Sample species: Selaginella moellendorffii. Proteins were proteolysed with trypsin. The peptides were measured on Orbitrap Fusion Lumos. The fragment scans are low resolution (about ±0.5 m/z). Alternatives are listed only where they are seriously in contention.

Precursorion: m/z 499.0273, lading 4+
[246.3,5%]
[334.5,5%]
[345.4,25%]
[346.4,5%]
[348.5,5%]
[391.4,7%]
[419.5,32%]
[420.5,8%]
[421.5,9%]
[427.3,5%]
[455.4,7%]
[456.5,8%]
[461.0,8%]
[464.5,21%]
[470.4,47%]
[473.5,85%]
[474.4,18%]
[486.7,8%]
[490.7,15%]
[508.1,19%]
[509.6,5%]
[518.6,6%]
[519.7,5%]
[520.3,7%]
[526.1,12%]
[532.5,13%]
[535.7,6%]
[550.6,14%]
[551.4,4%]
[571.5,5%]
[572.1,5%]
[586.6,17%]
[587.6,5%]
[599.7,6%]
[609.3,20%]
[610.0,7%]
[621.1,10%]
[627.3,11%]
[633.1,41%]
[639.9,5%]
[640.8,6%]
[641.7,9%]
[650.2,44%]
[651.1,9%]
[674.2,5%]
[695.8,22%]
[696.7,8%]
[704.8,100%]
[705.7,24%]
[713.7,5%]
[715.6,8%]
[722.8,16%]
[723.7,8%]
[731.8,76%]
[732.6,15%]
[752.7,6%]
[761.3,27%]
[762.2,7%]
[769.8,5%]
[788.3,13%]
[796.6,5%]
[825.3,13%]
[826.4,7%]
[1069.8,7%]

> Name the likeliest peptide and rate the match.
PAIHIYTKPEQEIQVAR
Confidence: near certain, 99%
Lower-ranked matches: none

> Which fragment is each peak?
  704.8 b12 2+
  473.5 y4
  731.8 y12 2+
  470.4 b12 3+
  650.2 y11 2+
  633.1 y16 3+
  419.5 b4
  761.3 b13 2+
  345.4 y3
  695.8 b12-H2O 2+ or b6
  609.3 y15 3+
  508.1 b13 3+
  474.4 y4 M+1
  586.6 y5
  550.6 b14 3+
  825.3 b14 2+
  788.3 y13 2+
  532.5 b5
  526.1 y13 3+
  715.6 y6
  456.5 y4-NH3
  420.5 b4 M+1
  1069.8 y9
  455.4 y4-H2O
  391.4 a4
  535.7 y9 2+
  599.7 y10 2+
  587.6 y5 M+1
  796.6 b7
  348.5 b6 2+
  246.3 y2

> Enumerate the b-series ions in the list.
b4, b5, b6, b7, b12, b13 and b14.

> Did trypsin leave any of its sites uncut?
None present.

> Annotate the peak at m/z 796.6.
m/z 796.6: b7, the first 7 residues (PAIHIYT), charge 1+.

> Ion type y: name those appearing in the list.
y2, y3, y4, y5, y6, y9, y10, y11, y12, y13, y15 and y16.